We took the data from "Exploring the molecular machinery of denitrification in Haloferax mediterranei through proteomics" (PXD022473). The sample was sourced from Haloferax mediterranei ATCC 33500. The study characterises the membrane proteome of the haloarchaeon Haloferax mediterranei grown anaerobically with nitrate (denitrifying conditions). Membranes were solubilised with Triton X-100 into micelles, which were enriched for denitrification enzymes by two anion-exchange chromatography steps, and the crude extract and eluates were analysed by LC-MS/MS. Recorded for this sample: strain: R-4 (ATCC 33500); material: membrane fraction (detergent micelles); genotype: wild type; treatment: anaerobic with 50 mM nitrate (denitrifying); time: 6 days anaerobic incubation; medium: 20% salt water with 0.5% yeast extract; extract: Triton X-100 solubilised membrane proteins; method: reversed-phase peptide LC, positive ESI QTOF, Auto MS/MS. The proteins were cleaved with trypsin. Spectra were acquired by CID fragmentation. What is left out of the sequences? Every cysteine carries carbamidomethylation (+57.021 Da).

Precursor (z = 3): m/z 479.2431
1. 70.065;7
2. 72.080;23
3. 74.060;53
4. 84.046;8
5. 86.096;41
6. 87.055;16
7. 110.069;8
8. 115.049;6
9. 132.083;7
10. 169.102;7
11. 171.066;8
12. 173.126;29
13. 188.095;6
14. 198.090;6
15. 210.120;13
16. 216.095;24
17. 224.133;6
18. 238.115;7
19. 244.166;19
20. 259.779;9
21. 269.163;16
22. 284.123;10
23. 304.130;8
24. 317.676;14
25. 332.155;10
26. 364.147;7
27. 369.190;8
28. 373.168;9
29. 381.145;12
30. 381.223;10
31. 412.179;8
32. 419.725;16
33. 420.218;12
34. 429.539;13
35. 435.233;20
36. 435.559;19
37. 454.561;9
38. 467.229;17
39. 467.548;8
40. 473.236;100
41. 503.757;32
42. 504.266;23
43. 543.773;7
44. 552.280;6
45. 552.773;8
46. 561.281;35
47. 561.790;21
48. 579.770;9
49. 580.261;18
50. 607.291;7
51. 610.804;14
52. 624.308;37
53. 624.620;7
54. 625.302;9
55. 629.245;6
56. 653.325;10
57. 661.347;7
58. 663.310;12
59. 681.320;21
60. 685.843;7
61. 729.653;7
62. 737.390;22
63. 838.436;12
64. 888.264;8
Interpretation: GGTVDPATLNEHPK 0.99
Mods: none; Calculated mass: 1434.7103 Da; Mass error: -2.0 ppm; Intensity explained: 54%; Taxon: Haloferax mediterranei; Measured neutral mass: 1434.707 Da
Matched peaks: parent-H2O+++ 473.236, y(1)++ 74.060, imm(L/I) 86.096, y(5)+ 624.308, y(10)++ 561.281, b(3)+ 216.095, imm(V) 72.080, y(6)+ 737.390, b(8)-H2O+ 681.320, y(2)+ 244.166, b(7)-H2O+ 580.261, y(7)++ 419.725, a(2)+ 87.055, y(7)+ 838.436, y(3)+ 381.223, internal DPA 284.123, internal GTVD 373.168, imm(H) 110.069, b(5)-H2O+ 412.179, y(10)-NH3++ 552.773, imm(P) 70.065, y(5)-NH3+ 607.291, y(12)++ 661.347, y(10)-H2O++ 552.280, b(3)-H2O+ 198.090, b(2)+ 115.049